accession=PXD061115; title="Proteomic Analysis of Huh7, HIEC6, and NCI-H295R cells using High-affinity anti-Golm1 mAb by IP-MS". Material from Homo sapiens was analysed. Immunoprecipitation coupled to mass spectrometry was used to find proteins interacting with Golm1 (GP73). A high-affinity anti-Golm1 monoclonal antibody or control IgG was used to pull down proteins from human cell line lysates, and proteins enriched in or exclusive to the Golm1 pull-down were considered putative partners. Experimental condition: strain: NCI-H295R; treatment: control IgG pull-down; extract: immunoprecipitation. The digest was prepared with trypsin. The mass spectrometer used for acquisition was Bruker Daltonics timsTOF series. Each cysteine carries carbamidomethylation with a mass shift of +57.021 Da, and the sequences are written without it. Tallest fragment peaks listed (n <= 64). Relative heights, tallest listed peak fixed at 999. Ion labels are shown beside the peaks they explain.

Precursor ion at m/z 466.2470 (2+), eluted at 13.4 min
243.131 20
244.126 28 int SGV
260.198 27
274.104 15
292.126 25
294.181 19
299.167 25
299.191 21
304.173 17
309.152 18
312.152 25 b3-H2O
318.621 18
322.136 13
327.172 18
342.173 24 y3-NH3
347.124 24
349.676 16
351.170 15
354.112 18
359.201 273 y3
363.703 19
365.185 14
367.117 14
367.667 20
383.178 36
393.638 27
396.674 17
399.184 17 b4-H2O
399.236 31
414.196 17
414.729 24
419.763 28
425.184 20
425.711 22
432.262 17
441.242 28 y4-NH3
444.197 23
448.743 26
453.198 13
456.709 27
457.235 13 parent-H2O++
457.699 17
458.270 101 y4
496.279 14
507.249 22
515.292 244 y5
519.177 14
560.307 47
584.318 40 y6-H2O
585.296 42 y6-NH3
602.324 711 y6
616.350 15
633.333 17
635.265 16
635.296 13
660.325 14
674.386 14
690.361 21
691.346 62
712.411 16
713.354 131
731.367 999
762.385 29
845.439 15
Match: EVTSGVSPR
Conf.: 99%
PTMs: none
Formula: C38H66N12O15
Theoretical neutral mass: 930.4771 Da
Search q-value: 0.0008
Measured neutral mass: 930.479 Da
Residues whose order the peaks leave open: E1-T3, S7-R9